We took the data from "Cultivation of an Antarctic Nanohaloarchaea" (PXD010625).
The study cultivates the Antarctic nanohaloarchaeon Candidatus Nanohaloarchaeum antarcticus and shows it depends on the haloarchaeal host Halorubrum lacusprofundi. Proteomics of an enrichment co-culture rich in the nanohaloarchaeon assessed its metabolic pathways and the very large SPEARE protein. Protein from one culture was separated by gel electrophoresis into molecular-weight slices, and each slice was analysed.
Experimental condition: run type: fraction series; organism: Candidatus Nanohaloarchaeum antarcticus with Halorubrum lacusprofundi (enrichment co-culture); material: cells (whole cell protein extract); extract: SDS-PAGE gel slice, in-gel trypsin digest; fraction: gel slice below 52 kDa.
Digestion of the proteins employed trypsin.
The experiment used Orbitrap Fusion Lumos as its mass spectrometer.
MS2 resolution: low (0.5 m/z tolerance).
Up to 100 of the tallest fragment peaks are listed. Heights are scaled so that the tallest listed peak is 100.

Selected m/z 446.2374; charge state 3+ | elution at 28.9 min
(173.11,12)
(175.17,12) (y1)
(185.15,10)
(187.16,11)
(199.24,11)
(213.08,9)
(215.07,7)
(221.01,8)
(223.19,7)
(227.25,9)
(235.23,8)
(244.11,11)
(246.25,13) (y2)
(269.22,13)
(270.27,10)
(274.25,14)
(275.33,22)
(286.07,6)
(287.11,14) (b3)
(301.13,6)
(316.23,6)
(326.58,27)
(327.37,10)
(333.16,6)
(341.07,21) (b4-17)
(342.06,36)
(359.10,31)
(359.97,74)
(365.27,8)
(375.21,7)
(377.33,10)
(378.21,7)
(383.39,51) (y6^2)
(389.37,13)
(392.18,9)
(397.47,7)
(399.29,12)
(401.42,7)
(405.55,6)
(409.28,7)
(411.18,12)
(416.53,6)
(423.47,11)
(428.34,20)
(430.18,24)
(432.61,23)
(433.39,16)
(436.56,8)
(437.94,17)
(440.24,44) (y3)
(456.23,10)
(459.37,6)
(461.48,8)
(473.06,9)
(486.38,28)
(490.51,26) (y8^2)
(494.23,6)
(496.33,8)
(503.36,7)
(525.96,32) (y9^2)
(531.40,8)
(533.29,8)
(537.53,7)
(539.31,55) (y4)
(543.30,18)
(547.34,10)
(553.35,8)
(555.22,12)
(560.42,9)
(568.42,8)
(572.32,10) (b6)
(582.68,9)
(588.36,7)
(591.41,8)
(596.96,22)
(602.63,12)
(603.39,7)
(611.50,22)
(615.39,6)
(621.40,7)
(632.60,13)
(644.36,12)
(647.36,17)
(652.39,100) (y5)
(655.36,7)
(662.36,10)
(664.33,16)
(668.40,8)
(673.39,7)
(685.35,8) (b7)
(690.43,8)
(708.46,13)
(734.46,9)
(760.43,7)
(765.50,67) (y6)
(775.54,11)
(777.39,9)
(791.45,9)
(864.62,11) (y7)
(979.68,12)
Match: NGDADVILVH(+57.02)AR
Conf.: 0.90
Molecular formula: C56H93N19O19
Precursor mass error: +0.6 ppm
Matched intensity: 31%
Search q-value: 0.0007
Order not shown by the fragments: N1-D3